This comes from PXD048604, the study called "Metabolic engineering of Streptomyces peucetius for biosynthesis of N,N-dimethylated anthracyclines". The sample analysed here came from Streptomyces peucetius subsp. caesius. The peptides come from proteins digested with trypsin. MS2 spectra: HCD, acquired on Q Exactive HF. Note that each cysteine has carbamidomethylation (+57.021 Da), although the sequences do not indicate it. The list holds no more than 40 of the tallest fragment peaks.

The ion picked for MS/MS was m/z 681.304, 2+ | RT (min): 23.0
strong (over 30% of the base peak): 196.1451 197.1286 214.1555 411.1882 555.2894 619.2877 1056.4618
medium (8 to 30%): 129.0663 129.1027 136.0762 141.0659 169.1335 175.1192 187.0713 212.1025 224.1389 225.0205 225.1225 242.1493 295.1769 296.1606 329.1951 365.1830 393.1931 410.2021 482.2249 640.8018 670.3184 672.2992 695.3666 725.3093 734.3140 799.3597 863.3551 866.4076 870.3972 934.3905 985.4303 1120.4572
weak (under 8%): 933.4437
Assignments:
175.1192  y1
187.0713  AD internal
214.1555  a2
224.1389  b2-H2O
225.1225  b2-NH3
242.1493  b2
295.1769  b3-H2O
296.1606  b3-NH3
329.1951  y3-CH4SO
393.1931  y3
410.2021  b4-H2O
411.1882  b4-NH3
482.2249  b5-NH3
555.2894  y5-CH4SO
619.2877  y5
670.3184  y6-CH4SO
672.2992  parent-H2O++
725.3093  b7-H2O
734.3140  y6
799.3597  y7-CH4SO
863.3551  y7
870.3972  y8-CH4SO
934.3905  y8
1056.4618  y10-CH4SO
1120.4572  y10
Best candidate: QIADAEDPEAM[+15.9949]R
ID confidence: near certain
Protein: Acyl-CoA carboxylase subunit beta (OGH68_26200, A0ABY6IC74)
Protein positions: 456-467
Taxon: Streptomyces peucetius
Measured neutral mass: 1360.593 Da
Order taken from the database: Q1-I2, A3-D4, P8-E9, A10-M11